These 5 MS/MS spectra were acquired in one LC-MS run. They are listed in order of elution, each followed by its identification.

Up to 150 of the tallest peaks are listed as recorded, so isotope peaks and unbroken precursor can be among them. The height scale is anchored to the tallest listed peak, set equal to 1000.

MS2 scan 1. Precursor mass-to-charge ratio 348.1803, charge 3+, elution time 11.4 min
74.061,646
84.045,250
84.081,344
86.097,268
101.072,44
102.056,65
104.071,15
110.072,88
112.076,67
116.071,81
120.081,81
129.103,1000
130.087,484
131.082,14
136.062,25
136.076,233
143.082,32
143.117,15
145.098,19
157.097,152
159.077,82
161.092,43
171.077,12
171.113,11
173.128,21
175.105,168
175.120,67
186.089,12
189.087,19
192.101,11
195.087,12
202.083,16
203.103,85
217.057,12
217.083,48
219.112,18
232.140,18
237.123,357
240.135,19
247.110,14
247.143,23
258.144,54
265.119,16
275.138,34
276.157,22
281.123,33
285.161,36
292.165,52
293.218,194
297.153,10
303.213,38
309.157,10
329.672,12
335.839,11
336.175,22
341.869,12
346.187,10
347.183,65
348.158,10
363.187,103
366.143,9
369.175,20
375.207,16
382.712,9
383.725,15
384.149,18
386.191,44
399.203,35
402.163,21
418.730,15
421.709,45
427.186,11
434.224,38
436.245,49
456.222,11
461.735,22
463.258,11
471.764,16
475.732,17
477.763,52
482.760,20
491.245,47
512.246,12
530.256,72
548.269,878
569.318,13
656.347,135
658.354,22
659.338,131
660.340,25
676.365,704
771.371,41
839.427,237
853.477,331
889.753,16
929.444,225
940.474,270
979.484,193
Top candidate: ISADSHEKR
Estimated probability: 0.90
Modifications: none | Molecular formula: C42H71N15O16 | Explained intensity: 18% | Backbone bonds with an ion: 7 of 8
Fragment annotation:
m/z 84.045: E-H2O immonium
m/z 84.081: K-NH3 immonium
m/z 86.097: L/I immonium
m/z 102.056: E immonium
m/z 110.072: H immonium
m/z 173.128: a2+
m/z 175.120: y1+
m/z 276.157: y4-H2O++
m/z 285.161: y4++
m/z 303.213: y2+
m/z 369.175: b4-H2O+
m/z 386.191: y6++
m/z 421.709: y7++
m/z 456.222: y8-H2O++
m/z 569.318: y4+
m/z 656.347: y5+
m/z 771.371: y6+
m/z 929.444: y8+
Likely interfering peptide: TTYKGGASEK (3+, m/z 347.85): b2+ 203.103, y3+ 363.187, y4+ 434.224, y5+ 491.245, y6+ 548.269, y7+ 676.365, y8+ 839.427, y9+ 940.474

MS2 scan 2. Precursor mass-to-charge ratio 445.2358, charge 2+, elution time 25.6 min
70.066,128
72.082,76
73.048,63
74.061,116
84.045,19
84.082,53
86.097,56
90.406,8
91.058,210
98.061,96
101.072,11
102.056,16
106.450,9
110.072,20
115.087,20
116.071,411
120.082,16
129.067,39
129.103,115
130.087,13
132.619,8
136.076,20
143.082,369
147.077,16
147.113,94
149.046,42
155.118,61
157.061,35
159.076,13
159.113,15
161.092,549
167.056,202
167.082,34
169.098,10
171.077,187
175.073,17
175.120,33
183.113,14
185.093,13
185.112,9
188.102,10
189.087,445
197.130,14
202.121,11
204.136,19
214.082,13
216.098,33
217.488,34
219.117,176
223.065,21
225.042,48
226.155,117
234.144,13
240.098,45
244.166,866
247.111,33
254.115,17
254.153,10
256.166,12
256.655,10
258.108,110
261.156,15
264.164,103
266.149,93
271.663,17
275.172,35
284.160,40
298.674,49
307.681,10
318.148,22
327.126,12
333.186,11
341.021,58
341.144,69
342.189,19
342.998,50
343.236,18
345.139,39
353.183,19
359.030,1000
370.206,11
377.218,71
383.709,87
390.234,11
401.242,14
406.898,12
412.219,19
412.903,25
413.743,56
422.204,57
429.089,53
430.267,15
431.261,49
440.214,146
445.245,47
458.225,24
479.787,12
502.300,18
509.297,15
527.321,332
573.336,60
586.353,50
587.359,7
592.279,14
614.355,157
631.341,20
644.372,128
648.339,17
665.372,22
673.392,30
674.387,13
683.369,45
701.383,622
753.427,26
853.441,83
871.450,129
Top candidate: STSSPSVPK
Estimated probability: 0.99
Modifications: none | Molecular formula: C37H64N10O15 | Explained intensity: 48% | Backbone bonds with an ion: 7 of 8
Fragment annotation:
m/z 70.066: P immonium
m/z 72.082: V immonium
m/z 74.061: T immonium
m/z 84.082: K-NH3 immonium
m/z 129.103: y1-H2O+
m/z 130.087: y1-NH3+
m/z 147.077: internal-SS-CO
m/z 147.113: y1+
m/z 157.061: internal-SS-H2O
m/z 161.092: a2+
m/z 167.082: internal-SP-H2O
m/z 171.077: b2-H2O+
m/z 175.073: internal-SS
m/z 185.093: internal-SP
m/z 189.087: b2+
m/z 197.130: internal-VP
m/z 226.155: y2-H2O+
m/z 244.166: y2+
m/z 258.108: b3-H2O+
m/z 264.164: y5++
m/z 266.149: internal-PSV-H2O
m/z 284.160: internal-PSV
m/z 298.674: y6-H2O++
m/z 307.681: y6++
m/z 342.189: y7-H2O++
m/z 343.236: y3+
m/z 345.139: b4-H2O+
m/z 430.267: y4+
m/z 527.321: y5+
m/z 614.355: y6+
m/z 683.369: y7-H2O+
m/z 701.383: y7+

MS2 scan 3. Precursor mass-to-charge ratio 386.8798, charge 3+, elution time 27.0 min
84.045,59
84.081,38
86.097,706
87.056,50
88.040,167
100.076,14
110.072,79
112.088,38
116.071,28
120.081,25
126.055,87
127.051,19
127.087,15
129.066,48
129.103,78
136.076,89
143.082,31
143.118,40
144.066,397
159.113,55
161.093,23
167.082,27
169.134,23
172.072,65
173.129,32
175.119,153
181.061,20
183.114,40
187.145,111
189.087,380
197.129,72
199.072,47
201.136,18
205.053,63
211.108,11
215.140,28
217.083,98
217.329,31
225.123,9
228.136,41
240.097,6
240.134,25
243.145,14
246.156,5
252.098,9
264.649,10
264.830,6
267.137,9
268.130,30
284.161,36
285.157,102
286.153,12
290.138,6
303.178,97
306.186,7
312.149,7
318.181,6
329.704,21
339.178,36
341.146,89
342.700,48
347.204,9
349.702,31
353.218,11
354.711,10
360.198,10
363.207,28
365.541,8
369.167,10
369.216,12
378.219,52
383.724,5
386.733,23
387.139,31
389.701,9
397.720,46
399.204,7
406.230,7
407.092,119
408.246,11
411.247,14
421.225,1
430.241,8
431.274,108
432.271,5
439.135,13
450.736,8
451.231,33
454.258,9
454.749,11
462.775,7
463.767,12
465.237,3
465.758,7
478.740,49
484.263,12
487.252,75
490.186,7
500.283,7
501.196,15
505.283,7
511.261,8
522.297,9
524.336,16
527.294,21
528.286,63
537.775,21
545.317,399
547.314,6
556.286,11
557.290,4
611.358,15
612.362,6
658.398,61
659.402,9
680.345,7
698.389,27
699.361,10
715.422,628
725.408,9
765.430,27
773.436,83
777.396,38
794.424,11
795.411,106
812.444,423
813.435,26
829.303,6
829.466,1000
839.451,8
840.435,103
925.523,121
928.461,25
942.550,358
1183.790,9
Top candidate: DTINGLNKQR
Estimated probability: 0.99
Modifications: none | Molecular formula: C47H83N17O17 | Explained intensity: 66% | Backbone bonds with an ion: 9 of 9
Fragment annotation:
m/z 84.045: Q-NH3 immonium
m/z 84.081: K-NH3 immonium
m/z 86.097: L/I immonium
m/z 87.056: N immonium
m/z 88.040: a1+
m/z 112.088: R-NH3 immonium
m/z 172.072: internal-NG
m/z 175.119: y1+
m/z 187.145: internal-TI-CO
m/z 189.087: a2+
m/z 197.129: internal-TI-H2O
m/z 199.072: b2-H2O+
m/z 215.140: internal-TI
m/z 217.083: b2+
m/z 228.136: internal-IN
m/z 243.145: internal-NK
m/z 264.649: y4-NH3++
m/z 285.157: internal-ING
m/z 286.153: y2-NH3+
m/z 303.178: y2+
m/z 329.704: y5++
m/z 349.702: y6-NH3++
m/z 431.274: y3+
m/z 522.297: y9++
m/z 528.286: y4-NH3+
m/z 545.317: y4+
m/z 658.398: y5+
m/z 659.402: y5+ isotope
m/z 698.389: y6-NH3+
m/z 715.422: y6+
m/z 812.444: y7-NH3+
m/z 829.466: y7+
m/z 925.523: y8-NH3+
m/z 942.550: y8+

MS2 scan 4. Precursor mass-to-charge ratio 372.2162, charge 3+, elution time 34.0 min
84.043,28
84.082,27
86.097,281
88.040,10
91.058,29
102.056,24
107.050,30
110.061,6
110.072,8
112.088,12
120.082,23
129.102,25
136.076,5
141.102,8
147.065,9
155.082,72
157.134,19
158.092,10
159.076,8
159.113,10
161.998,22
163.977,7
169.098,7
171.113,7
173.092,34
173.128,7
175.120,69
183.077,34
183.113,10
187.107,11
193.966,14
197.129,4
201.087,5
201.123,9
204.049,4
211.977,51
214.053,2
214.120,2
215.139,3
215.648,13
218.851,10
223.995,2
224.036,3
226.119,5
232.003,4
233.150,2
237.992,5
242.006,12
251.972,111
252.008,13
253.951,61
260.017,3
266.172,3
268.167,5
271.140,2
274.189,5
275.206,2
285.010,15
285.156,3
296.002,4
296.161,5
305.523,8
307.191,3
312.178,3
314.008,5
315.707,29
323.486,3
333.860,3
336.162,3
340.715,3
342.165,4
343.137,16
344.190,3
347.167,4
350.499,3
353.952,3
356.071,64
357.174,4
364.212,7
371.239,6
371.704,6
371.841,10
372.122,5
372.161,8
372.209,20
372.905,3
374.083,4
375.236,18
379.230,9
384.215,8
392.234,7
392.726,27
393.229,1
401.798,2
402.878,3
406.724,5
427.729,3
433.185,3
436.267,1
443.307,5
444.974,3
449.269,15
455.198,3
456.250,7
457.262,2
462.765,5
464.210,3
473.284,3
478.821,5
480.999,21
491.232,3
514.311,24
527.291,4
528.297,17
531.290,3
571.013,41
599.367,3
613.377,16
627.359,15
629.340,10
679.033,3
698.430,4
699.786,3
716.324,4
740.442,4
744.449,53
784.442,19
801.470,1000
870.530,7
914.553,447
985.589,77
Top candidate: EALGNVRTVR
Estimated probability: 0.99
Modifications: none | Molecular formula: C46H83N17O15 | Explained intensity: 67% | Backbone bonds with an ion: 9 of 9
Fragment annotation:
m/z 86.097: L/I immonium
m/z 102.056: a1+
m/z 112.088: R-NH3 immonium
m/z 158.092: y1-NH3+
m/z 171.113: internal-LG
m/z 173.092: a2+
m/z 173.128: internal-TV-CO
m/z 175.120: y1+
m/z 183.077: b2-H2O+
m/z 183.113: internal-TV-H2O
m/z 201.087: b2+
m/z 201.123: internal-TV
m/z 214.120: internal-NV
m/z 266.172: y4++
m/z 271.140: internal-GNV
m/z 274.189: y2+
m/z 285.156: internal-LGN
m/z 296.161: b3-H2O+
m/z 305.523: y8+++
m/z 307.191: y5-NH3++
m/z 315.707: y5++
m/z 364.212: y6-NH3++
m/z 375.236: y3+
m/z 392.234: y7-H2O++
m/z 392.726: y7-NH3++
m/z 393.229: y7-NH3++ isotope
m/z 449.269: y8-NH3++
m/z 514.311: y4-NH3+
m/z 613.377: y5-NH3+
m/z 744.449: y6+
m/z 784.442: y7-NH3+
m/z 801.470: y7+
m/z 914.553: y8+
m/z 985.589: y9+

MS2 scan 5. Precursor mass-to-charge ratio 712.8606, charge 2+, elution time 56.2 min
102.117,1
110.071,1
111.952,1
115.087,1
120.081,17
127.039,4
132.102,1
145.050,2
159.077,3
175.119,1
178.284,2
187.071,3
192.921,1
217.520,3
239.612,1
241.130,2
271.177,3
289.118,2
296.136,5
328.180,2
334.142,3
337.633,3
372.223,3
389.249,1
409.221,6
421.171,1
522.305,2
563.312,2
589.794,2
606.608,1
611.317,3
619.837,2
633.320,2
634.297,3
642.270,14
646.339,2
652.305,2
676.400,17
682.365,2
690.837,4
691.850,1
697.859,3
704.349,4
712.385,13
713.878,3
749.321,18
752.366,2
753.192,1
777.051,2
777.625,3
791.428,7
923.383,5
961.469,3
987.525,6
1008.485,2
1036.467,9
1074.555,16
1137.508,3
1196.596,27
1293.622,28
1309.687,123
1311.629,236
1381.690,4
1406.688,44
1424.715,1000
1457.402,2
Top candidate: DAFSGRDSSITRL
Estimated probability: 0.90
Modifications: none | Molecular formula: C59H97N19O22 | Explained intensity: 76% | Backbone bonds with an ion: 10 of 12
Fragment annotation:
m/z 120.081: F immonium
m/z 132.102: y1+
m/z 159.077: a2+
m/z 187.071: b2+
m/z 271.177: y2-NH3+
m/z 334.142: b3+
m/z 372.223: y3-NH3+
m/z 389.249: y3+
m/z 421.171: b4+
m/z 611.317: y11-NH3++
m/z 619.837: y11++
m/z 634.297: b6+
m/z 646.339: y12-H2O++
m/z 676.400: y6+
m/z 704.349: prec-NH3++
m/z 749.321: b7+
m/z 791.428: y7+
m/z 923.383: b9+
m/z 987.525: y9-NH3+
m/z 1036.467: b10+
m/z 1074.555: y10-NH3+
m/z 1137.508: b11+
m/z 1293.622: b12+
m/z 1309.687: y12+
m/z 1424.715: prec+

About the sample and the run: Sample species: Homo sapiens. Sample details: extract: MHC class I immunoprecipitated peptides. The samples were not digested with a protease. The measurements were made on orbitrap.